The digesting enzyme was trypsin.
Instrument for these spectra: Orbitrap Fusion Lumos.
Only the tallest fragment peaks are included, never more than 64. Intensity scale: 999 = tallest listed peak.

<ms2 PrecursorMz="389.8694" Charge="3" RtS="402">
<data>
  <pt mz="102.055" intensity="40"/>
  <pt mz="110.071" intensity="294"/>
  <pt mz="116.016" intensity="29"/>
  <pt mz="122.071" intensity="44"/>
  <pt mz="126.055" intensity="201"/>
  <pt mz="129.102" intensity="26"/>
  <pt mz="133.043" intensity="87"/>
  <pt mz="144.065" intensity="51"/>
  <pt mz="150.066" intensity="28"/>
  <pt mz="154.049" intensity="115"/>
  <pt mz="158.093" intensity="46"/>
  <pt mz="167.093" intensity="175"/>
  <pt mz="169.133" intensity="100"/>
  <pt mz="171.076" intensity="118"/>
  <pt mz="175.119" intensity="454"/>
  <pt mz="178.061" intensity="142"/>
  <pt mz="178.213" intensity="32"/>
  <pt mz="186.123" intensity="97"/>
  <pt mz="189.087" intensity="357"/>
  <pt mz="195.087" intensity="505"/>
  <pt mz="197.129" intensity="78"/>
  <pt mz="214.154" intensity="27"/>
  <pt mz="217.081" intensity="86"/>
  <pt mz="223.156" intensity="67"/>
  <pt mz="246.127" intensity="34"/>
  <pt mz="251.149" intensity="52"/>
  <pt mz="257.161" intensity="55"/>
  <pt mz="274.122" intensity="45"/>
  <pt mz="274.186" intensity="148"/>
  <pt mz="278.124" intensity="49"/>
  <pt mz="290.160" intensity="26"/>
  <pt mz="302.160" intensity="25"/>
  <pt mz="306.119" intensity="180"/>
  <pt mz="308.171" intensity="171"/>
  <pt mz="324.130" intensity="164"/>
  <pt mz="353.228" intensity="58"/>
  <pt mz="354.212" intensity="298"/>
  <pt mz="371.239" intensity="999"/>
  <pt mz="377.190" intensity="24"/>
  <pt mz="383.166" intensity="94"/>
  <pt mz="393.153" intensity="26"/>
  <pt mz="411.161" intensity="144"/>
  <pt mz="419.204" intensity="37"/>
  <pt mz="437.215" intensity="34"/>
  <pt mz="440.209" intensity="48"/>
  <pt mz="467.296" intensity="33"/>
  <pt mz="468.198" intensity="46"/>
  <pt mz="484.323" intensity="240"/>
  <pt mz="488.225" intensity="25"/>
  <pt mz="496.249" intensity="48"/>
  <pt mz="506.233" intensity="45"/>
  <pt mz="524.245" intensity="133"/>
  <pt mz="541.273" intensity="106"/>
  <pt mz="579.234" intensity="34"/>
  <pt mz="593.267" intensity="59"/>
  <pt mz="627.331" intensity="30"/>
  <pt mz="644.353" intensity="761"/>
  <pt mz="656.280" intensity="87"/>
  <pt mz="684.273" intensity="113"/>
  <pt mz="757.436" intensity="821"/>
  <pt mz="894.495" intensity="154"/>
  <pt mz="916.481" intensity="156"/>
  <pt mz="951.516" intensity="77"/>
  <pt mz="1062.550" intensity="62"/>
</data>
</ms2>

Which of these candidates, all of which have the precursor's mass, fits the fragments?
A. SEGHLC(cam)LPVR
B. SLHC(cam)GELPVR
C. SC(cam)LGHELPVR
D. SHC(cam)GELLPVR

Candidate A, SEGHLC(cam)LPVR.

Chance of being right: 0.99
Ions assigned: 371.239 -> y3 | 757.436 -> y6 | 644.353 -> y5 | 195.087 -> int(GH) | 175.119 -> y1 | 189.087 -> a2 | 354.212 -> y3-17 | 110.071 -> H immonium | 484.323 -> y4 | 306.119 -> int(EGH-18) | 167.093 -> int(GH-28) | 308.171 -> int(GHL) | 324.130 -> int(EGH) | 894.495 -> y7 | 274.186 -> y2 | 411.161 -> b4 | 524.245 -> b5 | 684.273 -> b6 | 169.133 -> int(PV-28) | 186.123 -> y3^2 | 383.166 -> a4 | 656.280 -> a6 | 133.043 -> C(cam) immonium | 217.081 -> b2 | 197.129 -> int(PV) | 951.516 -> y8 | 223.156 -> int(HL-28) | 1062.550 -> y9-18 | 353.228 -> y3-18 | 257.161 -> y2-17 | 251.149 -> int(HL) | 496.249 -> a5 | 158.093 -> y1-17 | 468.198 -> int(GHLC(cam)) | 506.233 -> b5-18 | 274.122 -> int(LC(cam)) | 102.055 -> E immonium | 246.127 -> int(LC(cam)-28) | 437.215 -> int(EGHL) | 467.296 -> y4-17 | 627.331 -> y5-17 | 393.153 -> b4-18